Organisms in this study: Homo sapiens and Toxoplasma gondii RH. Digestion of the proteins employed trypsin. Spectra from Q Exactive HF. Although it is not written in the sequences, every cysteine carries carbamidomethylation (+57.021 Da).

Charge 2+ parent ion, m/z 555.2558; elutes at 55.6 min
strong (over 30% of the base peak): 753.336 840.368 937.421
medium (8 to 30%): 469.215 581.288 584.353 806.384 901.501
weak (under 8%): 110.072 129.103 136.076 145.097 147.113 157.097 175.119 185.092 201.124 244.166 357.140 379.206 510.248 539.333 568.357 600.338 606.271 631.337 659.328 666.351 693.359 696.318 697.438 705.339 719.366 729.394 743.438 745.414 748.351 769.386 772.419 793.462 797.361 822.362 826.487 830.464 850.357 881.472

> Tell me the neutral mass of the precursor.
It is 1108.497 Da, since (m/z − 1.00728) × 2 gives that value.

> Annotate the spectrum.
175.119 y(1) +R | 379.206 y(3) +FG | 510.248 y(4) +M | 581.288 y(5) +A | 696.318 y(6) +D | 753.336 y(7) +G | 840.368 y(8) +S | 937.421 y(9) +P | 469.215 y(9) 2+ | 822.362 y(8)-H2O | 145.097 a(2) | 157.097 internal PS-CO | 185.092 internal PS | 357.140 internal PSGD

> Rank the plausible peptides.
{"TAPSGDAMFGR": "99%"}

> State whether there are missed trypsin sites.
No missed sites.

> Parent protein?
Eukaryotic porin protein (BN1205_049600, B9Q0Q9, Toxoplasma gondii), residues 181 to 191.

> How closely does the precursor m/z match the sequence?
The expected m/z is 555.2558, making the error -0.1 ppm.

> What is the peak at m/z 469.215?
m/z 469.215 is labelled y(9) 2+, which refers to the last 9 residues (PSGDAMFGR), charge 2+.